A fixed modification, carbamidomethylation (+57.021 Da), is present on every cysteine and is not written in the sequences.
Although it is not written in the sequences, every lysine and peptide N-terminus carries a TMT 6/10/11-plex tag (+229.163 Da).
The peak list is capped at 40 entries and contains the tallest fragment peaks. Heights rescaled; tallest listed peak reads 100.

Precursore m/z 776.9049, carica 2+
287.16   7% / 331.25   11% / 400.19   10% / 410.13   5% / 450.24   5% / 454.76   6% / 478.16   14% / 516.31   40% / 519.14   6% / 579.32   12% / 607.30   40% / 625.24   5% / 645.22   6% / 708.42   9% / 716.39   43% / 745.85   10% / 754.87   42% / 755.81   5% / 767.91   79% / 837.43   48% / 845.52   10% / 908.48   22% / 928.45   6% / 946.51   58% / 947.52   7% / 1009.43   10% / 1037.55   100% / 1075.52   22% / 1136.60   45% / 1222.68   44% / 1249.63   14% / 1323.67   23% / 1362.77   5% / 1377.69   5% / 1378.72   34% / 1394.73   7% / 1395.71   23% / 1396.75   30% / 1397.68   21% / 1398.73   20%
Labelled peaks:
1037.55: b7
767.91: precursor-18^2+
946.51: y8
837.43: b5
1136.60: b8
1222.68: y10
716.39: y6
516.31: y4
607.30: b3
1378.72: b10
908.48: b6
1075.52: y9
478.16: b2
1249.63: b9
579.32: a3
331.25: b1
845.52: y7
1009.43: a7
400.19: y3-17
708.42: b4
287.16: y2-17
947.52: y8 13C
928.45: y8-18
450.24: a2
Peptide matches:
1. TFETEAEVLER (confident, 99%)
Modifications: only the fixed ones
Formula: C65[13C]4H110N15[15N]O24
Theoretical neutral mass: 1551.7983 Da
Precursor error: -2.0 ppm
Share of listed intensity explained: 76%
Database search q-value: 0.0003
Species: Rattus norvegicus
Neutral mass: 1551.795 Da
Order not shown by the fragments: none

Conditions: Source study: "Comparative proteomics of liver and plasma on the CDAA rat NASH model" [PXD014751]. The material is from Rattus norvegicus. Rats were fed a choline-deficient L-amino acid-defined (CDAA) diet with cholesterol to induce NASH or a choline-supplemented (CSAA) control diet, and liver and plasma were profiled by TMT proteomics at 12 weeks to find fibrosis-predictive plasma biomarkers. Healthy and diseased animals were distributed equally across TMT plexes, and the results were integrated with liver RNA-Seq and histology. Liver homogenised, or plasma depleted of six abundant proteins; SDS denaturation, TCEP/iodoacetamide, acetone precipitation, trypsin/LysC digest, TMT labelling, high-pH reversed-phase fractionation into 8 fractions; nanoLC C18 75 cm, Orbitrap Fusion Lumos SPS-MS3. Sample conditions: strain: Han Wistar (RjHan:WI); time: 12 weeks on diet; diet: CDAA and CSAA animals mixed in one TMT plex. Digestion was done with trypsin. The spectra come from Orbitrap Fusion Lumos, and fragmentation was by CID. The fragment scans are low resolution (about ±0.5 m/z).